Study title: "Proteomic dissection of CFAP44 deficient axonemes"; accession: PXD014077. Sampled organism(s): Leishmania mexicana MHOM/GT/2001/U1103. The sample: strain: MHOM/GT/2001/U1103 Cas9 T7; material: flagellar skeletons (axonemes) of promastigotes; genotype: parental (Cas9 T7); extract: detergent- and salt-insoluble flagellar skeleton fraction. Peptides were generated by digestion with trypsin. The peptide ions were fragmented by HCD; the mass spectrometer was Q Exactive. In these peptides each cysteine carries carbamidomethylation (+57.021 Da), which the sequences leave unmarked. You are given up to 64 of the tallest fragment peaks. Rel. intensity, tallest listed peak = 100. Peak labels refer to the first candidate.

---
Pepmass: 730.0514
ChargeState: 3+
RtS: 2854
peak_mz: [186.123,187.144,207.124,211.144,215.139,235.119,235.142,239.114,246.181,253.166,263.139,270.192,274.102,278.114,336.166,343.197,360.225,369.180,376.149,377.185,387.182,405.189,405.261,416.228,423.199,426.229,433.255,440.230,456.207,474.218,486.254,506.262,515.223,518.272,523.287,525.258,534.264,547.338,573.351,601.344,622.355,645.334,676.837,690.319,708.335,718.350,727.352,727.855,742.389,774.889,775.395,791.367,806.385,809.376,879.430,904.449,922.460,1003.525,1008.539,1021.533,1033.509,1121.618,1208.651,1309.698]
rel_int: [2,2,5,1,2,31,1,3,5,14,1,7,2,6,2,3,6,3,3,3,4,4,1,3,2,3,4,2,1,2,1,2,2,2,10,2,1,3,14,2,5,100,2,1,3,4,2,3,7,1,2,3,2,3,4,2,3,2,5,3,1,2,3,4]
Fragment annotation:
187.144 internal-TI-CO
207.124 internal-PH-CO
215.139 internal-TI
235.119 internal-PH
235.142 internal-VY-CO
239.114 internal-HT
246.181 y2
253.166 b2-NH3
263.139 internal-VY
270.192 b2
274.102 internal-GDT
278.114 internal-YN
336.166 internal-PHT
343.197 y3-NH3
360.225 y3
376.149 internal-YPD
377.185 internal-VYN
405.261 a3
416.228 b3-NH3
423.199 internal-PHTS
433.255 b3
440.230 b7²⁺
506.262 y4-NH3
523.287 y4
525.258 b9-H2O²⁺
534.264 b9²⁺
622.355 y5
645.334 b5
676.837 b12²⁺
718.350 b13-H2O²⁺
727.352 b13²⁺
727.855 b13²⁺ isotope
742.389 b6
774.889 b14-H2O²⁺
775.395 b14-H2O²⁺ isotope
1008.539 y9
1121.618 y10
1208.651 y11
1309.698 y12
Best match: IRYPDPHTSIGDTIVYNVK
Estimated probability: 0.99
Precursor error: -0.0 ppm
Explained intensity: 79%
Bonds covered: 14 of 18
Neutral mass: 2187.132 Da
Order taken from the database: I1-R2, P4-D5, G11-D12, V18-K19